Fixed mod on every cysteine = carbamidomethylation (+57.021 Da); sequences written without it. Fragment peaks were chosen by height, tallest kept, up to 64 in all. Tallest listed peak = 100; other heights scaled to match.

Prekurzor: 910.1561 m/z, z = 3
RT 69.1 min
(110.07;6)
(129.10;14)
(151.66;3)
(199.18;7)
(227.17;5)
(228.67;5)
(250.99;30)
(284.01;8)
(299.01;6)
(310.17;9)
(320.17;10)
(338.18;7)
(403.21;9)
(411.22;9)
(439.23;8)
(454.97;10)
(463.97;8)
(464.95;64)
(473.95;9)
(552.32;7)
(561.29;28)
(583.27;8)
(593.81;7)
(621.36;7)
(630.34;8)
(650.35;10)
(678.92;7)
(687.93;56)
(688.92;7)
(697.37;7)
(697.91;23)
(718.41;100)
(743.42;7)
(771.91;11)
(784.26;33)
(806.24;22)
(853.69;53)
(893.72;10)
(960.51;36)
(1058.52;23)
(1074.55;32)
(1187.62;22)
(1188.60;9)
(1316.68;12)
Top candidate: ISHTLYDLDKIIELNGGQPPLTYK
Probability: 99%
Also possible: none
Calculated monoisotopic mass: 2727.4483 Da; Backbone bonds with an ion: 14 of 23; Protein: Cryptochrome-1 (CRY1, Q16526); Position in protein: 128-151; Species: Homo sapiens; Order taken from the database: I1-H3, Y6-D9, G16-Q18, P20-L21, Y23-K24
Labelled peaks: {"immonium H": 110.07, "y1-18": 129.10, "int(II-28)": 199.18, "int(II)": 227.17, "y2": 310.17, "b3-18": 320.17, "b3": 338.18, "y3": 411.22, "b4": 439.23, "b5": 552.32, "b10^2+": 593.81, "y5": 621.36, "b11^2+": 650.35, "b6-18": 697.37, "y6": 718.41, "y9": 960.51, "b9": 1058.52, "y10": 1074.55, "y11": 1187.62, "y12": 1316.68}

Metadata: Sample from Homo sapiens. The sample was digested using trypsin. Ions fragmented via HCD.